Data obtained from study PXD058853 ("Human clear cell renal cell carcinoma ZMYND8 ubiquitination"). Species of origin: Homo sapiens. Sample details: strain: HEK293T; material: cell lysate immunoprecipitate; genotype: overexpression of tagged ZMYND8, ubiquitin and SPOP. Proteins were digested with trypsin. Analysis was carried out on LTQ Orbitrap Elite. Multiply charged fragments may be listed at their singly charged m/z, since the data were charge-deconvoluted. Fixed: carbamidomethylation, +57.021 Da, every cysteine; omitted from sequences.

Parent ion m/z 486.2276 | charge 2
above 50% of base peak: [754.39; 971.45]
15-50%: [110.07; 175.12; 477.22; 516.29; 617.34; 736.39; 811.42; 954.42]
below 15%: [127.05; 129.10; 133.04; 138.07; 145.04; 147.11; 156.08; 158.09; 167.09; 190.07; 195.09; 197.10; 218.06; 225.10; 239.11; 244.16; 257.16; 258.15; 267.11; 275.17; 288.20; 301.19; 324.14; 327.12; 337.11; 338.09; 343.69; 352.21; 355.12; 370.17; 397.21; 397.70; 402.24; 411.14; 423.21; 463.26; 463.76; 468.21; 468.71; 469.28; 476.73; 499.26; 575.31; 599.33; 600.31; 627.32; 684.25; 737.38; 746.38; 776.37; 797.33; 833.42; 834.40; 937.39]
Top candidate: CGHTNNLR
Estimated confidence: confident
Molecular formula: C37H62N16O13S
Calculated monoisotopic mass: 970.4403 Da
Share of listed intensity explained: 74%
Residues whose order the peaks leave open: none
Peak annotations: {"175.12": "y1", "288.20": "y2", "402.24": "y3", "516.29": "y4", "617.34": "y5", "754.39": "y6", "811.42": "y7", "218.06": "b2", "355.12": "b3", "684.25": "b6", "797.33": "b7", "158.09": "y1-NH3", "499.26": "y4-NH3", "599.33": "y5-H2O", "600.31": "y5-NH3", "736.39": "y6-H2O", "397.21": "y7-H2O^2+", "397.70": "y7-NH3^2+", "337.11": "b3-H2O", "133.04": "a1", "190.07": "a2", "327.12": "a3", "477.22": "parent-H2O^2+", "971.45": "parent", "167.09": "int(GH-CO)", "195.09": "int(GH)", "239.11": "int(HT)", "110.07": "imm H"}